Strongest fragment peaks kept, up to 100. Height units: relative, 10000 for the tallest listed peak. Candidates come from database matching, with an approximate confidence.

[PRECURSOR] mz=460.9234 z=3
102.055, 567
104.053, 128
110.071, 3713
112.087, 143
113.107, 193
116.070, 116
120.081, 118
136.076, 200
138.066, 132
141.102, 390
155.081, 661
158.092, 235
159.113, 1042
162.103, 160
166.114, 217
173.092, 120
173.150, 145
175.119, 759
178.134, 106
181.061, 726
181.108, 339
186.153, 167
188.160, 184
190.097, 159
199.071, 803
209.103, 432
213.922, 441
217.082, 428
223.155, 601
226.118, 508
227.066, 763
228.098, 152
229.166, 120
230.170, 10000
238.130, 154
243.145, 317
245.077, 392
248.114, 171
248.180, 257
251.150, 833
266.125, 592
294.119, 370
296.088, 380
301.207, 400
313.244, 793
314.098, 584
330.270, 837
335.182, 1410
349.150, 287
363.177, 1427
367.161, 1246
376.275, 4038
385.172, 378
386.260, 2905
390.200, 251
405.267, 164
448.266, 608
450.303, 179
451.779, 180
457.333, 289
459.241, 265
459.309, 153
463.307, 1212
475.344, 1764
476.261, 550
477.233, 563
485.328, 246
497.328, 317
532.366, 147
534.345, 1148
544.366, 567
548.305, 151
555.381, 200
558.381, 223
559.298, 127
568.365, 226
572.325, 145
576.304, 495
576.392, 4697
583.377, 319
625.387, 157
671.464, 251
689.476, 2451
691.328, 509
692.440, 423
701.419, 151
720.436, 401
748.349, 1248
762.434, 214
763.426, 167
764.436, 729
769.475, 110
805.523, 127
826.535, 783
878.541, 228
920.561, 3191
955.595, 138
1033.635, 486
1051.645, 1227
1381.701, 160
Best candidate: (+229.16)-C(+57.02)SVN(+0.98)GVASK(+229.16) 0.90
Modified residues: a TMT 6/10/11-plex tag on the N-terminus, carbamidomethylation on C1, deamidation on N4 and a TMT 6/10/11-plex tag on K9
Molecular formula: C52[13C]8H103N13[15N]2O19S
Calculated mass: 1379.7484 Da
Matched intensity: 28%
Bond coverage: 8 of 8
Neutral mass: 1379.748 Da
Order not shown by the fragments: none
Ion assignments: y(1) +K(+229.16) = 376.28, y(2) +S = 463.31, y(3) +A = 534.35, b(1) +(+229.16)-C(+57.02) = 390.20, b(2) +S = 477.23, b(3) +V = 576.30, b(4) +N(+0.98) = 691.33, b(5) +G = 748.35, y(2)-H2O++ = 223.16, a(3) = 548.31, cleaved tag = 230.17

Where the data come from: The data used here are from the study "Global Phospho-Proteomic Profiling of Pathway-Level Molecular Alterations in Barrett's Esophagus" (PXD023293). The sample comes from Homo sapiens. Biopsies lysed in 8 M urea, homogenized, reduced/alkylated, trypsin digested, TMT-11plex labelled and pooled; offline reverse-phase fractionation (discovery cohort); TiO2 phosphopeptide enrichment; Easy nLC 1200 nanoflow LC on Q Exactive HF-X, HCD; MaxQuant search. The sample: material: esophageal biopsy; multiplexed: Barrett's esophagus, paired adjacent normal and non-Barrett's control biopsies. The protease used was trypsin. Acquisition instrument: Q Exactive HF-X. These are deconvoluted peaks, so an ion of higher charge, the precursor included, can appear at its 1+ m/z.